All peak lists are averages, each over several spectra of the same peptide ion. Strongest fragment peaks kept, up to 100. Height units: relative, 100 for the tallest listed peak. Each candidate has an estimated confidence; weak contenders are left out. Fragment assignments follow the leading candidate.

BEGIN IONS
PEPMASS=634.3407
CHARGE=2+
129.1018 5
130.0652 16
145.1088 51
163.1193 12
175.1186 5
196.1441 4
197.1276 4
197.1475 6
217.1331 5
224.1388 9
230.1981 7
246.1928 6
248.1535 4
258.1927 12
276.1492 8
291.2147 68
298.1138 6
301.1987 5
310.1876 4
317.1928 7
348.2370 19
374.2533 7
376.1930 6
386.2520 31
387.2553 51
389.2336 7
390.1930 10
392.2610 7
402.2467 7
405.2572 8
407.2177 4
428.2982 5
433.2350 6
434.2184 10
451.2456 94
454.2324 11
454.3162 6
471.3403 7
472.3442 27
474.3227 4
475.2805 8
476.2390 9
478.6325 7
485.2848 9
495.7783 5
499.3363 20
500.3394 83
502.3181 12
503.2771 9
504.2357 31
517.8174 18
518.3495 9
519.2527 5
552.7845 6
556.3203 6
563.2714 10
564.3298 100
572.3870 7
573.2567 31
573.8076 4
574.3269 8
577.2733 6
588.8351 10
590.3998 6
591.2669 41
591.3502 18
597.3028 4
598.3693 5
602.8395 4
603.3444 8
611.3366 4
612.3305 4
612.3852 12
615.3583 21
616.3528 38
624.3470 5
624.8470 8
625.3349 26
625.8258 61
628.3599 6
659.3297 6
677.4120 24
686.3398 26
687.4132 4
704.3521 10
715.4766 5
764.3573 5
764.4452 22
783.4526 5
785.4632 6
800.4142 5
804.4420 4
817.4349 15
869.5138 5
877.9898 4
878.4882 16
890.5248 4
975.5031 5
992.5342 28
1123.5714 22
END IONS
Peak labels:
y1: 291.2147
y2: 451.2456
y3: 564.3298
y4: 677.4120
y5: 764.4452
y6: 878.4882
y7: 992.5342
b1: 276.1492
b2: 390.1930
b3: 504.2357
b4: 591.2669
b5: 704.3521
b6: 817.4349
y2-18: 433.2350
y2-17: 434.2184
y7-17: 975.5031
b4-18: 573.2567
b5-18: 686.3398
b6-17: 800.4142
a1: 248.1535
a3: 476.2390
a4: 563.2714
precursor-18(2+): 625.3349
precursor-17(2+): 625.8258
intact tag: 145.1088
Likeliest peptide: [iTRAQ4plex]-MNNSILC[Carbamidomethyl]K[iTRAQ4plex]
Confidence: secure
Chemical formula: C47[13C]6H94N14[15N]2O15S2
Matched intensity: 48%
Residues whose order the peaks leave open: none

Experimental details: This one is from Plasmodium falciparum. The technique used to fragment the peptides was HCD.